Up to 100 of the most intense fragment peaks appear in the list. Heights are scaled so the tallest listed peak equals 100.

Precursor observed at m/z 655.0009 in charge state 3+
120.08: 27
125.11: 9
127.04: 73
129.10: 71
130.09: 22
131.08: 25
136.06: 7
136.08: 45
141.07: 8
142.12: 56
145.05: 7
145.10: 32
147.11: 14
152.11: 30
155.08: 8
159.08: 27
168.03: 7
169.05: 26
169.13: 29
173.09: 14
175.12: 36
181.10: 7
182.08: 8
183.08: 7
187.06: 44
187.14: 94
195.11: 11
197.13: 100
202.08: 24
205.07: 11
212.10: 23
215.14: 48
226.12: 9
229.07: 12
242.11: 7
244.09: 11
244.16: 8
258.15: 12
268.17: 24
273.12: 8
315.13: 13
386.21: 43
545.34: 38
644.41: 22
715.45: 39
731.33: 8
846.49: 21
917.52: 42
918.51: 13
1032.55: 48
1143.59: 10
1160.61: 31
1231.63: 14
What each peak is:
y1 +K: 147.11
y4 +RIE: 545.34
y5 +V: 644.41
y6 +A: 715.45
y7 +M: 846.49
y8 +A: 917.52
y9 +D: 1032.55
y10 +Q: 1160.61
y11 +A: 1231.63
b2 +LT: 215.14
y1-H2O: 129.10
y1-NH3: 130.09
y2-H2O: 258.15
y10-NH3: 1143.59
b2-H2O: 197.13
b3-H2O: 268.17
a2: 187.14
AS-CO internal: 131.08
AS-H2O internal: 141.07
TA-CO internal: 145.10
TA-H2O internal: 155.08
AS internal: 159.08
TA internal: 173.09
SN internal: 202.08
QD internal: 244.09
ASN internal: 273.12
AQD internal: 315.13
Sequence: LTASASNSAQDAMAVRIEK (confidence 99%)
Modified residues: none | Monoisotopic mass: 1961.9840 Da | Bond coverage: 10 of 18 | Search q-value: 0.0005 | Observed mass: 1961.981 Da

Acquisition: The protease here was trypsin. Instrument: Q Exactive, HCD.